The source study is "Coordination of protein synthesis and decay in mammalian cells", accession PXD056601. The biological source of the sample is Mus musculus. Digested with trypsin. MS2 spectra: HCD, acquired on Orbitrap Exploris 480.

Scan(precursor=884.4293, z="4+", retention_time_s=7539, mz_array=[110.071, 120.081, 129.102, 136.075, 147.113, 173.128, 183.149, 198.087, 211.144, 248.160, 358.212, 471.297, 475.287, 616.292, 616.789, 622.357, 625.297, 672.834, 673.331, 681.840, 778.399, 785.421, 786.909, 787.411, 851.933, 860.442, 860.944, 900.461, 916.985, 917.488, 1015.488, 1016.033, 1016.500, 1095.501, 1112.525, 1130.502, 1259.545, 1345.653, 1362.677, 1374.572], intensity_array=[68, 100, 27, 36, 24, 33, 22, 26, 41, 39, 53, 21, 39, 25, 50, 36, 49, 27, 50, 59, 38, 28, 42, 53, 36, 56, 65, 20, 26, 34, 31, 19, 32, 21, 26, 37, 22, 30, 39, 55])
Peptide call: QC(cam)QHAIVFQHIPLFLQSIDEDDDYFNLTK, probability 99%
Modified residues: carbamidomethylation on C2
Cleavages seen: 14 of 28
Protein: Serine/threonine-protein phosphatase CPPED1 (Cpped1, Q8BFS6)
Position in protein: 196-224
Measured neutral mass: 3533.688 Da
Ion assignments:
| m/z | ion |
|---|---|
| 120.081 | Imm-F |
| 110.071 | Imm-H |
| 860.944 | b14^2 13C |
| 681.840 | b11^2 |
| 860.442 | b14^2 |
| 1374.572 | y11 |
| 358.212 | int. PLF |
| 787.411 | b13^2 13C |
| 616.789 | b10-17^2 |
| 673.331 | b11-17^2 |
| 625.297 | b10^2 |
| 786.909 | b13^2 |
| 211.144 | int. IP |
| 248.160 | y2 |
| 475.287 | y4 |
| 1362.677 | b11 |
| 778.399 | b13-17^2 |
| 1130.502 | y9 |
| 851.933 | b14-17^2 |
| 622.357 | y5 |
| 136.075 | Imm-Y |
| 917.488 | b15^2 13C |
| 1345.653 | b11-17 |
| 785.421 | y6 |
| 672.834 | b11-18^2 |
| 129.102 | y1-18 |
| 916.985 | b15^2 |
| 1112.525 | b9 |
| 616.292 | b10-18^2 |
| 147.113 | y1 |
| 183.149 | int. IP-28 |
| 1259.545 | y10 |
| 1095.501 | b9-17 |
| 471.297 | int. IPLF |